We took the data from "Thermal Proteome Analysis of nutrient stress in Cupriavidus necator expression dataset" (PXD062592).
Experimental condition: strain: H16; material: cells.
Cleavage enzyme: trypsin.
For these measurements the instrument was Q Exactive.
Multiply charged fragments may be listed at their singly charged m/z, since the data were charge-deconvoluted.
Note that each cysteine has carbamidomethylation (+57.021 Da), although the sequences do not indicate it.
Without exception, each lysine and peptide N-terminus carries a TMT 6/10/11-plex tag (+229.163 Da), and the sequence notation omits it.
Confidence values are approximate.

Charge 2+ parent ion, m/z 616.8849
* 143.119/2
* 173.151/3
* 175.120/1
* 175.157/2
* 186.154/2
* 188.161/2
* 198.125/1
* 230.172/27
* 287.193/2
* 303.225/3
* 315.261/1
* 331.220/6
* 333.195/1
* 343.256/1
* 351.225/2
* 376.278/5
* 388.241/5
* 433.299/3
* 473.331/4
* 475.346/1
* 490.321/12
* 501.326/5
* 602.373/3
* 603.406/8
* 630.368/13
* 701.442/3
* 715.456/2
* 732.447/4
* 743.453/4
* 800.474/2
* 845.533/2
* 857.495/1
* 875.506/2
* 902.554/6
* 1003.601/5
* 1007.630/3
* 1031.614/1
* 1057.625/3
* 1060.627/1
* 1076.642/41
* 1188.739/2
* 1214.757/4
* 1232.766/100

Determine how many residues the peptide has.
Residues: 8.

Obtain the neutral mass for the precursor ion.
1231.755 Da = 2 × (m/z − 1.00728).

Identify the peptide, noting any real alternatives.
- TGLEIGGK | very strong, 99%

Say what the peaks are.
mz,ion
1232.766,prec
230.172,cleaved tag
630.368,b(4)
490.321,y(3)
603.406,y(4)
902.554,y(7)
331.220,b(1)
501.326,b(3)
376.278,y(1)
388.241,b(2)
473.331,a(3)
743.453,b(5)
732.447,y(5)
433.299,y(2)
303.225,a(1)
602.373,a(4)
800.474,b(6)
845.533,y(6)
715.456,a(5)
857.495,b(7)

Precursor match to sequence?
Calculated m/z 616.8844 implies an error of +0.9 ppm.

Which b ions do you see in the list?
b1, b2, b3, b4, b5, b6 and b7.

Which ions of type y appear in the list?
y1, y2, y3, y4, y5, y6 and y7.

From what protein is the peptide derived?
ABC-type transporter, periplasmic component: HAAT family (livK2, Q0K7B6), residues 83 to 90.